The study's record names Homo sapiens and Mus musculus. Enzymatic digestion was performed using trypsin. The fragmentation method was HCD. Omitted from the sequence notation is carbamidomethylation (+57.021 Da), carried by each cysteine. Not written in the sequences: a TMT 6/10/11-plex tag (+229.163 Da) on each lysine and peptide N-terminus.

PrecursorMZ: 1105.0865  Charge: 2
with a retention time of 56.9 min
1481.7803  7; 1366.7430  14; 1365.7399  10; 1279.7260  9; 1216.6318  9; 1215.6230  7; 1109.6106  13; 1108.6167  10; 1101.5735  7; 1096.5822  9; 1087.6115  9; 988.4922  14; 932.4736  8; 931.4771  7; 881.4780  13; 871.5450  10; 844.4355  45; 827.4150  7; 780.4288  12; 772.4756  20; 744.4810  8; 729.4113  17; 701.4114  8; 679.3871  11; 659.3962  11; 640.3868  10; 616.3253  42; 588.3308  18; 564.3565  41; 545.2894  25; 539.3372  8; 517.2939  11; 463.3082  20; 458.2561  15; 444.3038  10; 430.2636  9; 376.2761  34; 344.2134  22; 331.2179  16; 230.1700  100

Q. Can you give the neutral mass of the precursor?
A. Computed: 2208.158 Da. Method: (m/z − 1.00728) × 2.

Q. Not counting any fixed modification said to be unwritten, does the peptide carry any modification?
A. No modifications to list.

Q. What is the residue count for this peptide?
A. 17 residues.

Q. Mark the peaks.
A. 230.1700 tag ion, 344.2134 b1, 376.2761 y1, 430.2636 a2, 458.2561 b2, 463.3082 y2, 517.2939 a3, 545.2894 b3, 564.3565 y3, 588.3308 a4, 616.3253 b4, 679.3871 y4, 701.4114 a5, 729.4113 b5, 780.4288 y5, 827.4150 b6-NH3, 844.4355 b6, 881.4780 y6, 931.4771 b7, 932.4736 b7 M+1, 988.4922 b8, 1096.5822 parent-NH3²⁺, 1101.5735 b9, 1108.6167 y8, 1109.6106 y8 M+1, 1215.6230 b10, 1216.6318 b10 M+1, 1365.7399 y11, 1366.7430 y11 M+1

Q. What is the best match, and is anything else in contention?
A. {"NNSAIDSGINLTTDTSK": "confident"}

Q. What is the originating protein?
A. Plasma membrane calcium-transporting ATPase 2 (ATP2B2, Q01814, Homo sapiens), residues 1209 to 1225; number of other genes with the same peptide: 1.

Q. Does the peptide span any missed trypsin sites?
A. No.

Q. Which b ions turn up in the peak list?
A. b1, b2, b3, b4, b5, b6, b7, b8, b9 and b10.

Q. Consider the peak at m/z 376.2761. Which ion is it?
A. Peak m/z 376.2761 -> y1: the last residue (K), charge 1+.